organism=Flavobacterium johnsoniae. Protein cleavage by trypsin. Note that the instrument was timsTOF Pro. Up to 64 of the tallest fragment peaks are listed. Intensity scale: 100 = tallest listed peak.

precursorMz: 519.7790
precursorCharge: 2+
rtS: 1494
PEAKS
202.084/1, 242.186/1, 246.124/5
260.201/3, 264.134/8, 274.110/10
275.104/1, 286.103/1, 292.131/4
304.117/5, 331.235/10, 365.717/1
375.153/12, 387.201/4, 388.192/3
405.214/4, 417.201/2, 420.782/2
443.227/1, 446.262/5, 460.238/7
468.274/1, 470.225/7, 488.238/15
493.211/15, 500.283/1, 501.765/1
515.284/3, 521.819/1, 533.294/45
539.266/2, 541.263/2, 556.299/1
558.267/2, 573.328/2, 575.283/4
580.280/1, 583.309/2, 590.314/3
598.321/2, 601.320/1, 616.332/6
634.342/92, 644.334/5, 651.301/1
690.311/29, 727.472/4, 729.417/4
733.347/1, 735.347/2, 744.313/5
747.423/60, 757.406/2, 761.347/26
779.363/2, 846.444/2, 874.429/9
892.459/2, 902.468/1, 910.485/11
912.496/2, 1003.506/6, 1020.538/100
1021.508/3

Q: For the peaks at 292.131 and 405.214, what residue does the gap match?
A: Taking the difference yields 113.083, in agreement with leucine or isoleucine (L/I), residue mass 113.084.

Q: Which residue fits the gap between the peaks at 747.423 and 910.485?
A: For a gap of 163.062, the match is tyrosine (Y), with residue mass 163.063.

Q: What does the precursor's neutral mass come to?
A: 1037.543 Da, obtained as 2 × (m/z − 1.00728).

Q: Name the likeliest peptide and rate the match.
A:
  QYLTSDALK (confidence 0.99)

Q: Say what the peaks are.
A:
mz,ion
260.201,y2+
331.235,y3+
446.262,y4+
533.294,y5+
634.342,y6+
747.423,y7+
910.485,y8+
292.131,b2+
405.214,b3+
779.363,b7+
242.186,y2-H2O+
515.284,y5-H2O+
616.332,y6-H2O+
729.417,y7-H2O+
275.104,b2-NH3+
387.201,b3-H2O+
388.192,b3-NH3+
575.283,b5-H2O+
690.311,b6-H2O+
761.347,b7-H2O+
874.429,b8-H2O+
264.134,a2+
286.103,internal-TSD-H2O
304.117,internal-TSD
375.153,internal-TSDA
417.201,internal-LTSD

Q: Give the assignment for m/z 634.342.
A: The peak at m/z 634.342 is assigned to y6+, which represents the last 6 residues (TSDALK), charge 1+.

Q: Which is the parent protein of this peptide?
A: Glutamine synthetase type III (BKM63_12630, A0A1J7BRR6), residues 42 to 50 (other genes whose proteins hold it: 1).